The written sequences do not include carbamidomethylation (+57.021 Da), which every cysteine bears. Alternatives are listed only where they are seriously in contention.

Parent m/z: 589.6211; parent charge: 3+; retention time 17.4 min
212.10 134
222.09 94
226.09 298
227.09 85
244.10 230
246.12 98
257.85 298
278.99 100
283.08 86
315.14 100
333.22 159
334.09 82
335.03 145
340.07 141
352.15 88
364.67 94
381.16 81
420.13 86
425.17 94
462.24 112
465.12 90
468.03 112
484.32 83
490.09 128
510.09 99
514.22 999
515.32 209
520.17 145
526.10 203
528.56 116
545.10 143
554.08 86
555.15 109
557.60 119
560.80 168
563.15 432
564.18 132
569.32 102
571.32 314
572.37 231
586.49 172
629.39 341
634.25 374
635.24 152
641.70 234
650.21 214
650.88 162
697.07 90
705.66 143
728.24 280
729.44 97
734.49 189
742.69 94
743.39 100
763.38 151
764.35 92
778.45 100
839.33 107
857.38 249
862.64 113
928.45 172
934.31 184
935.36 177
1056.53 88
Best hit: AT(-h2o)GAGQQDQAEVDPNKR
Confidence: high
Precursor error: +4.0 ppm
Backbone bonds with an ion: 11 of 16
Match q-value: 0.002
From protein: Dihydrolipoyllysine-residue acetyltransferase component of pyruvate dehydrogenase complex (pdhC, P21883)
Location: 123-139
Taxon: Bacillus subtilis
Measured neutral mass: 1765.841 Da
Identified fragments: 212.10 is b3; 283.08 is b4; 315.14 is y5++; 340.07 is b5; 364.67 is y6++; 420.13 is b9++; 514.22 is y4; 515.32 is y4 isotope; 586.49 is y10++; 629.39 is y5; 650.21 is y11++; 728.24 is y6; 729.44 is y6 isotope; 778.45 is y14++; 839.33 is b9; 857.38 is y7; 928.45 is y8; 1056.53 is y9

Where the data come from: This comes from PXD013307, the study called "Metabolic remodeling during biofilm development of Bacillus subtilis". Species of origin: Bacillus subtilis subsp. subtilis NCIB 3610 = ATCC 6051 = DSM 10. Recorded for this sample: strain: NCIB 3610; material: pellicle biofilm cells; time: 28 h. The digesting enzyme was trypsin. Ion dissociation was performed by HCD. Fragment tolerance: 0.5 m/z.